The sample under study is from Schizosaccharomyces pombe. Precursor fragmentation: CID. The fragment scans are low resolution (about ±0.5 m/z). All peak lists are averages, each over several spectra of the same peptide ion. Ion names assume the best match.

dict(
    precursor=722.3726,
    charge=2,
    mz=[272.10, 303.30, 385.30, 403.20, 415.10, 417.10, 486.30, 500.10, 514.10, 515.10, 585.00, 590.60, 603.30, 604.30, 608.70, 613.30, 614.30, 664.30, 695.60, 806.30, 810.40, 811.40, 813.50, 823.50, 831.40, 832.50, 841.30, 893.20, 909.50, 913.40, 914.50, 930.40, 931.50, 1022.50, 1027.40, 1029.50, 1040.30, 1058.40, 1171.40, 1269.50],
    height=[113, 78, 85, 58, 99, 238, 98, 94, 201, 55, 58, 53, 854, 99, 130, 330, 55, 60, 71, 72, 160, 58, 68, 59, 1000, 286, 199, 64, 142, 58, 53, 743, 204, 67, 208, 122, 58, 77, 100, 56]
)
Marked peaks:
- 303.30: y2
- 417.10: y3
- 603.30: y4
- 831.40: y6
- 930.40: y7
- 1029.50: y8
- 608.70: y9++
- 415.10: b3
- 514.10: b4
- 613.30: b5
- 841.30: b7
- 1027.40: b8
- 1269.50: b10
- 913.40: y7-NH3
- 823.50: b7-H2O
- 486.30: a4
- 515.10: b4 13C
- 604.30: y4 13C
- 614.30: b5 13C
- 832.50: y6 13C
- 931.50: y7 13C
Top candidate: LDWVVLDWNQR
Match probability: 99%
Elemental formula: C67H98N18O18
Monoisotopic mass: 1442.7306 Da
Explained intensity: 77%
Organism: Schizosaccharomyces pombe
Order taken from the database: L1-D2, L6-D7